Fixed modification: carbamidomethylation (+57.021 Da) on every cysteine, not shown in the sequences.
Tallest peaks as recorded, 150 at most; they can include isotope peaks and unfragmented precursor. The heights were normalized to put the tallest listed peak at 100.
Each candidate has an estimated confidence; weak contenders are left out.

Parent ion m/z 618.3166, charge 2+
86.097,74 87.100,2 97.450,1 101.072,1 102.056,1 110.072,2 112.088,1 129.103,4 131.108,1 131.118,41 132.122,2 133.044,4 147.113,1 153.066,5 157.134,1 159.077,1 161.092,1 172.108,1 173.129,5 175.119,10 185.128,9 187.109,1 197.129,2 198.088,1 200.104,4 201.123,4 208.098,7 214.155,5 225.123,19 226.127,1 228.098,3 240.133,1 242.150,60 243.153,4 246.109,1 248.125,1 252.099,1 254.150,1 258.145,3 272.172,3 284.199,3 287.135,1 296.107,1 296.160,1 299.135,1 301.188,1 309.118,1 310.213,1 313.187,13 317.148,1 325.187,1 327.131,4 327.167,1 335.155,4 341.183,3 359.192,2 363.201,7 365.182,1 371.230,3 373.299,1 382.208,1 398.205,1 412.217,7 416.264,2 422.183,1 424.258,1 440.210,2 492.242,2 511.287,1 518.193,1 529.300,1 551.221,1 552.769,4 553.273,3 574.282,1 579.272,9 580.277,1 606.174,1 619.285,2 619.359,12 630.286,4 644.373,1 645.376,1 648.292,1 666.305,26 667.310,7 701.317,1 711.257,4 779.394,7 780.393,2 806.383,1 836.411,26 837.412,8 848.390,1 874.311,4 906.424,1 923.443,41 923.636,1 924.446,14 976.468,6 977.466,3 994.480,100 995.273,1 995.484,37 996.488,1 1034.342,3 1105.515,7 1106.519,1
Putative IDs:
1) LQASGLSSESTR, very strong
Theoretical neutral mass: 1234.6153 Da
Error: +2.7 ppm
Matched intensity: 75%
Protein match: Adenomatous polyposis coli protein (Apc, Q61315)
Taxon: Mus musculus
Assigned peaks: 86.097 Imm-L/I, 87.100 Imm-L/I M+1, 101.072 Imm-Q, 102.056 Imm-E, 112.088 Imm-R-NH3, 159.077 int AS, 172.108 int QA-CO, 173.129 int LS-CO, 175.119 y1, 200.104 int QA, 201.123 int LS, 214.155 a2, 225.123 b2-NH3, 226.127 b2-NH3 M+1, 240.133 int SGL-H2O, 242.150 b2, 243.153 b2 M+1, 258.145 int SGL, 287.135 int QAS, 296.160 b3-NH3, 313.187 b3, 363.201 y3, 382.208 b4-H2O, 440.210 b5-NH3, 492.242 y4, 552.769 y11-H2O(2+), 553.273 y11-H2O(2+) M+1, 579.272 y5, 580.277 y5 M+1, 648.292 y6-H2O, 666.305 y6, 667.310 y6 M+1, 779.394 y7, 780.393 y7 M+1, 836.411 y8, 837.412 y8 M+1, 906.424 y9-NH3, 923.443 y9, 924.446 y9 M+1, 976.468 y10-H2O, 977.466 y10-H2O M+1, 994.480 y10, 995.484 y10 M+1, 996.488 y10 M+2, 1105.515 y11-NH3, 1106.519 y11-NH3 M+1

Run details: Origin (species): Mus musculus. Experimental condition: material: whole brain lysate immunoprecipitate; treatment: control IgG IP; extract: gel plug in-gel tryptic digest. For digestion, trypsin was used. Instrument = Q Exactive Plus.